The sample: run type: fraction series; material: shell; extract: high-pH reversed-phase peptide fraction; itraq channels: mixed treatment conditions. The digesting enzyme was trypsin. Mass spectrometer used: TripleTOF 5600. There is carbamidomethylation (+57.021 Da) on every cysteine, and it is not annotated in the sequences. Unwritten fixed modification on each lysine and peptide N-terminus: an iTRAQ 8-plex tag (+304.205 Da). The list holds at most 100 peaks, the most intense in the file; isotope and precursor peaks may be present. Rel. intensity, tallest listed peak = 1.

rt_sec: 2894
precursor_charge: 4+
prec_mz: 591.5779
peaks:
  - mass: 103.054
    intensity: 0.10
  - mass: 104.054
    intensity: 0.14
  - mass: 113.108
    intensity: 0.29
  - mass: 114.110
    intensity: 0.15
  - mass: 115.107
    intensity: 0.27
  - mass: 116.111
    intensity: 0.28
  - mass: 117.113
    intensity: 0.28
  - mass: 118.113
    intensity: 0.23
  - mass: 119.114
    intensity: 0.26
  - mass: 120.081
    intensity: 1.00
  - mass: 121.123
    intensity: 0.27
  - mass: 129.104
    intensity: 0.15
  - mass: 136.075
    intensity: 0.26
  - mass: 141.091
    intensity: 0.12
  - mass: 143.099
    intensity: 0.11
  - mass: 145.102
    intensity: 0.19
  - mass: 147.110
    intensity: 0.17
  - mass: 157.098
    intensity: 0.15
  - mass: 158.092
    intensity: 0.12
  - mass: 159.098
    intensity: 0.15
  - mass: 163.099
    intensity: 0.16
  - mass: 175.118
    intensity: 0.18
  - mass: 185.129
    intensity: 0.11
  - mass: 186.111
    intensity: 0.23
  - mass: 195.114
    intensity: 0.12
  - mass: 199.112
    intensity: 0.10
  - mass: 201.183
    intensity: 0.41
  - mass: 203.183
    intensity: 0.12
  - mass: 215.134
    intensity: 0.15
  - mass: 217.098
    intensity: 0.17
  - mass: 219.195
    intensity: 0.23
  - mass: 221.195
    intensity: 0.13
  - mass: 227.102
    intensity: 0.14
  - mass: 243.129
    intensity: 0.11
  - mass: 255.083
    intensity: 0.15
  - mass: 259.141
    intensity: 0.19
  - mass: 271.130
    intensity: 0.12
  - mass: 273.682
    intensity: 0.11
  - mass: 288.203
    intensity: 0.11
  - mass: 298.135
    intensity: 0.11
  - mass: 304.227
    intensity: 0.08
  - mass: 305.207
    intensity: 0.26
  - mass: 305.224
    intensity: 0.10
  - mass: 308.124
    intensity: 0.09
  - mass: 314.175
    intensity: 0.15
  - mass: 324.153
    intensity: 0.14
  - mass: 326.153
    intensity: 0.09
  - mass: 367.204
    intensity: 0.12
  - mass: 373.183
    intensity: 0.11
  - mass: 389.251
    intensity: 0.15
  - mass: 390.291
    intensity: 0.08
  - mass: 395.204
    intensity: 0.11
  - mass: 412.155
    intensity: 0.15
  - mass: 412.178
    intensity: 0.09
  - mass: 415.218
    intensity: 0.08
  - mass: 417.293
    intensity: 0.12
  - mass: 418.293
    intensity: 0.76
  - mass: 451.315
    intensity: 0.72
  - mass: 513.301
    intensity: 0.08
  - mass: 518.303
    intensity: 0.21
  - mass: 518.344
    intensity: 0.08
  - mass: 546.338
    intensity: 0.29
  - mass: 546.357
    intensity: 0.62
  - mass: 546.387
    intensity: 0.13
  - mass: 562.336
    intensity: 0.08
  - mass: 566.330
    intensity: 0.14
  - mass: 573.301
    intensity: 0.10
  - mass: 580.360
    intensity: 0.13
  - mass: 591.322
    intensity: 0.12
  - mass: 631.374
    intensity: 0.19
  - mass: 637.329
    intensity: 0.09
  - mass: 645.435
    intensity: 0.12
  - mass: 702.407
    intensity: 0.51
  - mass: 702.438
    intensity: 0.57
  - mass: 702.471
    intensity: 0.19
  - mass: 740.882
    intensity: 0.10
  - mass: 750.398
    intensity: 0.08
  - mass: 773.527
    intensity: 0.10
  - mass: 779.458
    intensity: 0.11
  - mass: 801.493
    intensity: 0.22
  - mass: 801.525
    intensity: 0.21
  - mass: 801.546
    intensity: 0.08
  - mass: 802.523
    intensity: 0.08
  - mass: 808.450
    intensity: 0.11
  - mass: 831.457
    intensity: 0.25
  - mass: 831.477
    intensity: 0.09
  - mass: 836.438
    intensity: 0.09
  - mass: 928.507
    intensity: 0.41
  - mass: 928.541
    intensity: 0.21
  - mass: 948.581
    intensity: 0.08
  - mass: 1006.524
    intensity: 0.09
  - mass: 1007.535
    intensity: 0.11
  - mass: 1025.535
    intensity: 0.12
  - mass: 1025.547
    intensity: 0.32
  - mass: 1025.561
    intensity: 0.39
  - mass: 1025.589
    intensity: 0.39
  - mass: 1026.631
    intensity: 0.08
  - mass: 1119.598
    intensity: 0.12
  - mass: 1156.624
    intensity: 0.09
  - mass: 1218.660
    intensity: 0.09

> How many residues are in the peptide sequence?
Peptide length = 19 residues.

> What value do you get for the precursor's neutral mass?
Take the m/z, subtract 1.00728, multiply what remains by 4, and you get 2362.282 Da.

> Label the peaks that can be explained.
175.118 y1
389.251 y3
518.303 y4
631.374 y5
702.407 y6
831.457 y7
928.507 y8
1025.561 y9
1156.624 y10
418.293 b1
546.357 b2
645.435 b3
702.438 b4
801.525 b5
948.581 b6
158.092 y1-NH3
259.141 y2-NH3
1007.535 y9-H2O
324.153 internal PPE
326.153 internal MPP
104.054 immonium M
113.108 tag reporter
114.110 tag reporter
115.107 tag reporter
116.111 tag reporter
117.113 tag reporter
118.113 tag reporter
119.114 tag reporter
121.123 tag reporter
802.523 b5 isotope

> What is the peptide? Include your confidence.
{"IQVGVFSATMPPEALEITR": 0.99}

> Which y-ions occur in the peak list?
y1, y3, y4, y5, y6, y7, y8, y9 and y10.